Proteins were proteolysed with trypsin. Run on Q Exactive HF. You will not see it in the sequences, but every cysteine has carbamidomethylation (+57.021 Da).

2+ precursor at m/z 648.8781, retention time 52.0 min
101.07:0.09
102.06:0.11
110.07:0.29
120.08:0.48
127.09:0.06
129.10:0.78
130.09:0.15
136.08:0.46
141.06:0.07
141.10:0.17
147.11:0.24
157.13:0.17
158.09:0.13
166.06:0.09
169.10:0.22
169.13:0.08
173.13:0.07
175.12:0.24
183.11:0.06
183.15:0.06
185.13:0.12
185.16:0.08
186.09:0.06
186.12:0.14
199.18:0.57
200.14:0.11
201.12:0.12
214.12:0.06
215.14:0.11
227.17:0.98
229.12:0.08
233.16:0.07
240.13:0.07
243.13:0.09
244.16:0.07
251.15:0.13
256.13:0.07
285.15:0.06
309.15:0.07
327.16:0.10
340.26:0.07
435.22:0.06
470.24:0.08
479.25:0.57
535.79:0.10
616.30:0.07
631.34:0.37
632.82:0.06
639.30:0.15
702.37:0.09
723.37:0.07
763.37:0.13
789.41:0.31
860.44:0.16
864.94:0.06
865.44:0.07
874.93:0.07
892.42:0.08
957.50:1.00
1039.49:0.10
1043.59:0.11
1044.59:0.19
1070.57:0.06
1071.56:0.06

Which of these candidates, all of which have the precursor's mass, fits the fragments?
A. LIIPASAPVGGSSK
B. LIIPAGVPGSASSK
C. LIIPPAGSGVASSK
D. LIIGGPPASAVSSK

Which one? A, LIIPASAPVGGSSK.

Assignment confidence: 0.99
Explained peaks:
y1 147.11
y5 435.22
y7 631.34
y8 702.37
y9 789.41
y10 860.44
y11 957.50
y11^2 479.25
y12 1070.57
y12^2 535.79
b2 227.17
b3 340.26
y1-H2O 129.10
y1-NH3 130.09
y11-H2O^2 470.24
a2 199.18
PA-CO internal 141.10
PA internal 169.10
VGG internal 214.12
PAS internal 256.13
PASA internal 327.16